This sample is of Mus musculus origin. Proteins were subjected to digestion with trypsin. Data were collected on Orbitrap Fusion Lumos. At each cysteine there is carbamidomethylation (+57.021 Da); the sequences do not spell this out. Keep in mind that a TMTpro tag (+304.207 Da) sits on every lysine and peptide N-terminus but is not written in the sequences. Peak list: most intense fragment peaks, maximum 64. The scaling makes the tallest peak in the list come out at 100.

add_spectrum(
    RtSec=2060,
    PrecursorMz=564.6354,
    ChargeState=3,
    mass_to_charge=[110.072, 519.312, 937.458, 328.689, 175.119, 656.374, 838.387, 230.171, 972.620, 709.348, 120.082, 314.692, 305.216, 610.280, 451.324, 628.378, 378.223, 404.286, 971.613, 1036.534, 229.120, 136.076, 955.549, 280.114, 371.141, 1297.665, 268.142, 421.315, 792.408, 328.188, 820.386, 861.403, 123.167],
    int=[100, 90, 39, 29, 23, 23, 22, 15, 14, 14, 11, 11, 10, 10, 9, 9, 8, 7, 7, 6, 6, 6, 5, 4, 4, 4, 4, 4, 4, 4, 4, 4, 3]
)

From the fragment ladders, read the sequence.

Precursor neutral mass is 1690.884 Da (m/z 564.6354, charge state 3+).

Take water plus a proton (19.018) as the start and read the y series from the C-terminus:
y1 175.119: +156.101 = R
y? 610.280: +435.161 = an unassigned stretch
y? 709.348: +99.068 = V
y? 838.387: +129.039 = E
y? 937.458: +99.071 = V
y? 1036.534: +99.076 = V
Spacing between the final y ion and MH+: 655.36 = an unassigned stretch

b ions, from the N-terminus, starting at a proton (1.007):
b1 404.286: +403.279 = V with the terminal +304.21
b2 519.312: +115.026 = D
b3 656.374: +137.062 = H

Result: VDHVVEV[gap 435.161]R, incomplete where a mass is shown.

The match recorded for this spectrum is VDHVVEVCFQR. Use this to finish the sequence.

C[Carbamidomethyl]FQ accounts for the 435.161 gap (calc. 435.158).
Calculated mass 1690.879 Da; observed 1690.884 Da.

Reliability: 0.99
Peak annotations:
  175.12 y1
  610.28 y4
  709.35 y5
  838.39 y6
  937.46 y7
  1036.53 y8
  404.29 b1
  519.31 b2
  656.37 b3
  328.69 b3++
  378.22 b4++
  820.39 y6-H2O
  628.38 a3
  229.12 internal-VE
  328.19 internal-VVE
  110.07 H immonium
  120.08 F immonium
  305.22 whole tag